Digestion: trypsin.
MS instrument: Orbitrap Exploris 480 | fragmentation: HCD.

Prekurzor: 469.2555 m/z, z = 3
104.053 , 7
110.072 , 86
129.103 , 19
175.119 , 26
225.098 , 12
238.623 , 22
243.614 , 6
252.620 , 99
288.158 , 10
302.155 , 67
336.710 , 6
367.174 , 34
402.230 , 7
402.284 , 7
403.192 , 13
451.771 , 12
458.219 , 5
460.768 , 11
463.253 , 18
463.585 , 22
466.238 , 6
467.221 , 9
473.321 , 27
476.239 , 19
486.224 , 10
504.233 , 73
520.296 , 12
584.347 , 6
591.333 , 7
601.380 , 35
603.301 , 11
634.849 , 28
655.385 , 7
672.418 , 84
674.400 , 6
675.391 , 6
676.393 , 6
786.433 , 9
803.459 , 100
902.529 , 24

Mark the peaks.
175.119 (y1), 402.284 (y3), 473.321 (y4), 601.380 (y5), 672.418 (y6), 336.710 (y6++), 803.459 (y7), 402.230 (y7++), 902.529 (y8), 451.771 (y8++), 520.296 (y9++), 591.333 (y11++), 634.849 (y12++), 225.098 (b2), 367.174 (b4), 504.233 (b5), 252.620 (b5++), 603.301 (b6), 302.155 (b6++), 403.192 (b8++), 467.221 (b9++), 655.385 (y6-NH3), 786.433 (y7-NH3), 486.224 (b5-H2O), 243.614 (b5-H2O++), 458.219 (b9-H2O++), 476.239 (a5), 463.253 (parent-H2O+++), 463.585 (parent-NH3+++), 104.053 (imm. M), 110.072 (imm. H)

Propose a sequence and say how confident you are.
HSAAHVMAQAVKR
Estimated confidence: 99%
Close rivals: none close

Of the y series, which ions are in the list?
y1, y3, y4, y5, y6, y7, y8, y9, y11 and y12.